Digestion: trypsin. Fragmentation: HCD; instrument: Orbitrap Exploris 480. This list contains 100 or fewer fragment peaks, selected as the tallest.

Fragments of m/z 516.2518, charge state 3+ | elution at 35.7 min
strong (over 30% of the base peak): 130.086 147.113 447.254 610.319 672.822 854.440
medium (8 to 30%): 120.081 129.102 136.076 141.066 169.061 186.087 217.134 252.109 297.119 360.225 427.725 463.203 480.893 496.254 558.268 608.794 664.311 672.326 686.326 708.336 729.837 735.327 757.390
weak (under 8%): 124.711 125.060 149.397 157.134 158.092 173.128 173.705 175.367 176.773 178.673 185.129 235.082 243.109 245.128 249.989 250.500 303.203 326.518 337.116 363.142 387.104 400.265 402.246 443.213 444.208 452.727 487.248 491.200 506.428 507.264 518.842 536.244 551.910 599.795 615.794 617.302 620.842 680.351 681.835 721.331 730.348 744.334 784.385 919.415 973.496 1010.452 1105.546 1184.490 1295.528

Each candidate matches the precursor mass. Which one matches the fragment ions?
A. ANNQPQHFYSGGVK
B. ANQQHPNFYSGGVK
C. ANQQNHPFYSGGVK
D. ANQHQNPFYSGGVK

C
A count of matched b and y ions gives 7 for A, 9 for B, 12 for C and 10 for D.

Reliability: 99%
Fragment matches:
| m/z | ion |
|---|---|
| 120.081 | Imm-F |
| 129.102 | y1-H2O |
| 130.086 | y1-NH3 |
| 136.076 | Imm-Y |
| 147.113 | y1 |
| 158.092 | a2 |
| 169.061 | b2-NH3 |
| 186.087 | b2 |
| 217.134 | PF-CO internal |
| 243.109 | NQ internal |
| 245.128 | PF internal |
| 252.109 | NH internal |
| 297.119 | b3-NH3 |
| 303.203 | y3 |
| 360.225 | y4 |
| 427.725 | y8++ |
| 447.254 | y5 |
| 487.248 | y9-H2O++ |
| 496.254 | y9++ |
| 608.794 | y11-NH3++ |
| 610.319 | y6 |
| 617.302 | y11++ |
| 672.326 | y12-H2O++ |
| 672.822 | y12-NH3++ |
| 729.837 | y13-NH3++ |
| 757.390 | y7 |
| 854.440 | y8 |
| 919.415 | b8-H2O |
| 973.496 | y9-H2O |
| 1105.546 | y10 |